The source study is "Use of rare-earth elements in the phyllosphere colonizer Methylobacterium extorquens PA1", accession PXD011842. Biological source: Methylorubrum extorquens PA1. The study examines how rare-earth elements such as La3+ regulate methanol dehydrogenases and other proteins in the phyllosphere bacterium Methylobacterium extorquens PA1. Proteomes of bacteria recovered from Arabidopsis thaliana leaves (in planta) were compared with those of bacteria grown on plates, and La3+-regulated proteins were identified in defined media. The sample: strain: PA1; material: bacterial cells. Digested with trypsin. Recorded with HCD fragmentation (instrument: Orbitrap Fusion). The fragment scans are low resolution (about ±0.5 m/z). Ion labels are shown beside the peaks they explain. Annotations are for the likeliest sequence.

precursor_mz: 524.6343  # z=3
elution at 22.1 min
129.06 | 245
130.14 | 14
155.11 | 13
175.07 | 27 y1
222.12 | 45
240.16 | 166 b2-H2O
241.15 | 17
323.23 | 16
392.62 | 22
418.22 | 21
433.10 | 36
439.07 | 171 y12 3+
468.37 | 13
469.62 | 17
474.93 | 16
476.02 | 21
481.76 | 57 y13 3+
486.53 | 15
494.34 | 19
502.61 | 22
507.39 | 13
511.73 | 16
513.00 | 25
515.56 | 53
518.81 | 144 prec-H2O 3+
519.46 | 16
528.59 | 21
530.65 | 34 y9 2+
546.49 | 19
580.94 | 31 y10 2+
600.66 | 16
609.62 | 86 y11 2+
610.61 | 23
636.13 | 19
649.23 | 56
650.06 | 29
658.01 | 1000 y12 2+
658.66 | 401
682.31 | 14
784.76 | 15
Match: EKPGTIVISTSQRR
How sure: very likely, 90%
Alternative assignments: nothing close
Modified residues: none; Mass error: +1.2 ppm; Bonds covered: 6 of 13; Observed mass: 1570.881 Da